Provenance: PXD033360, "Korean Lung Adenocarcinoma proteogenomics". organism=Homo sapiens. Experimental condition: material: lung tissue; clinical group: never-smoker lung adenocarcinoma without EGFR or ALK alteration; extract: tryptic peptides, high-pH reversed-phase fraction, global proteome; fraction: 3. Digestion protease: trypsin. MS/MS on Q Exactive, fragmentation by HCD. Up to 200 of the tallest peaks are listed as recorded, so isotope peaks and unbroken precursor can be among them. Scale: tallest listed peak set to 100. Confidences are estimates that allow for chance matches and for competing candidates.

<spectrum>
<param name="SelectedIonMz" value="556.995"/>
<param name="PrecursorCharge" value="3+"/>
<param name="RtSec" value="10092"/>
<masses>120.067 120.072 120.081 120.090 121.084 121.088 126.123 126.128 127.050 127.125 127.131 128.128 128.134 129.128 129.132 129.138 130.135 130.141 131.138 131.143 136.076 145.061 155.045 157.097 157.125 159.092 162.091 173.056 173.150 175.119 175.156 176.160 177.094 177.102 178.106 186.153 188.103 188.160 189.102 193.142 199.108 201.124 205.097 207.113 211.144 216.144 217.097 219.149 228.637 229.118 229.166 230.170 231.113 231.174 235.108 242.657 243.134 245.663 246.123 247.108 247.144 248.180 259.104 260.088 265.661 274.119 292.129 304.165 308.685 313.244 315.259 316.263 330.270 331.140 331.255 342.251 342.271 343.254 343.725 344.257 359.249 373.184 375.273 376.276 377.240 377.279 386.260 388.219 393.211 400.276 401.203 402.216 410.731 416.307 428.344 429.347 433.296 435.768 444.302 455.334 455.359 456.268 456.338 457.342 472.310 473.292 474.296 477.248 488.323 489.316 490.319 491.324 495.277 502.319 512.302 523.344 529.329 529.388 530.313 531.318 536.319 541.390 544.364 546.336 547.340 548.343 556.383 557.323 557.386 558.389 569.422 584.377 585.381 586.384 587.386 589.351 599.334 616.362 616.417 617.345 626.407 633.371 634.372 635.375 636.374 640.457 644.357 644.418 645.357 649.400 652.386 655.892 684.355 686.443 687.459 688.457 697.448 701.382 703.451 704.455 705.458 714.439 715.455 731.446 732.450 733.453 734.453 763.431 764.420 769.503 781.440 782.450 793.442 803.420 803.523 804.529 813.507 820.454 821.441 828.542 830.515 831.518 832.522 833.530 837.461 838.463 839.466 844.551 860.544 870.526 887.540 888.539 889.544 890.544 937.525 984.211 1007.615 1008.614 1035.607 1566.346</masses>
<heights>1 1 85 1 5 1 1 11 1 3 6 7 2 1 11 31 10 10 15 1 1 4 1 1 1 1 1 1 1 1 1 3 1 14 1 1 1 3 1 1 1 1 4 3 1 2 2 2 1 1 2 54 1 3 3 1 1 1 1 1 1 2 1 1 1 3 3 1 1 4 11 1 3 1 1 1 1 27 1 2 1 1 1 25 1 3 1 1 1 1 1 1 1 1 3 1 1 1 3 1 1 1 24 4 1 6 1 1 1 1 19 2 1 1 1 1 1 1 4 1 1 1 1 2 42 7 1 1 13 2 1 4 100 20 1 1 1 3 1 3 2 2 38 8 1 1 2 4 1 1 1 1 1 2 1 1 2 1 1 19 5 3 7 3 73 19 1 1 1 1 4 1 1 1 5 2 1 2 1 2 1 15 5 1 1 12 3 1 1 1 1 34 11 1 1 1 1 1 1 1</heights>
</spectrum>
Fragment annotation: Imm-F at 120.081, Imm-F 13C at 121.084, reporter at 126.123, reporter at 126.128, int. SG-H2O at 127.050, reporter at 127.125, reporter at 127.131, reporter at 128.128, reporter at 128.134, reporter at 129.128, reporter at 129.132, reporter at 129.138, reporter at 130.135, reporter at 130.141, reporter at 131.138, reporter at 131.143, int. SG at 145.061, int. VG at 157.097, int. GF-CO at 177.102, int. GF-CO 13C at 178.106, int. GF at 205.097, int. FS-CO at 207.113, int. FS-H2O at 217.097, int. FV-CO at 219.149, cleaved tag at 230.170, cleaved tag 13C at 231.174, int. FS at 235.108, int. LE at 243.134, y2^2 at 245.663, int. FV at 247.144, int. SGN at 259.104, y3-NH3^2 at 265.661, int. GFS-H2O at 274.119, int. GFS at 292.129, int. FVG at 304.165, y4-H2O^2 at 308.685, a1 at 315.259, a1 13C at 316.263, b1 at 343.254, b1 13C at 344.257, y1-NH3 at 359.249, y1 at 376.276, y1 13C at 377.279, y6-H2O^2 at 410.731, a2 at 428.344, a2 13C at 429.347, b2 at 456.338, b2 13C at 457.342, y2-H2O at 472.310, y2-NH3 at 473.292, y2-NH3 13C at 474.296, y2 at 490.319, y2 13C at 491.324, y3-H2O at 529.329, y3-NH3 at 530.313, y3-NH3 13C at 531.318, y3 at 547.340, y3 13C at 548.343, b3 at 585.381, b3 13C at 586.384, b3 13C2 at 587.386, y4-H2O at 616.362, y4-NH3 at 617.345, y4 at 634.372, y4 13C at 635.375, y4 13C2 at 636.374, a4 at 704.455, a4 13C at 705.458, b4-H2O at 714.439, b4 at 732.450, b4 13C at 733.453, b4 13C2 at 734.453, y5-H2O at 763.431, y5-NH3 at 764.420, y5 at 781.440, y5 13C at 782.450, a5 at 803.523, a5 13C at 804.529, b5-H2O at 813.507, y6-H2O at 820.454, y6-NH3 at 821.441, b5 at 831.518, b5 13C at 832.522, b5 13C2 at 833.530, y6 at 838.463, y6 13C at 839.466, a6 at 860.544, b6-H2O at 870.526, b6 at 888.539, b6 13C at 889.544, b6 13C2 at 890.544, y7 at 937.525, a7 at 1007.615, a7 13C at 1008.614, b7 at 1035.607
Sequence: [TMT6plex]-LLEFVGFSGNK[TMT6plex]
Estimated confidence: 0.99
Molecular formula: C73[13C]8H127N15[15N]2O20 | Cleavages seen: 10 of 10 | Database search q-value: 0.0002 | Source protein: Tetratricopeptide repeat protein 39A (TTC39A, Q5SRH9) | Organism: Homo sapiens | Observed mass: 1667.963 Da | Order not shown by the fragments: none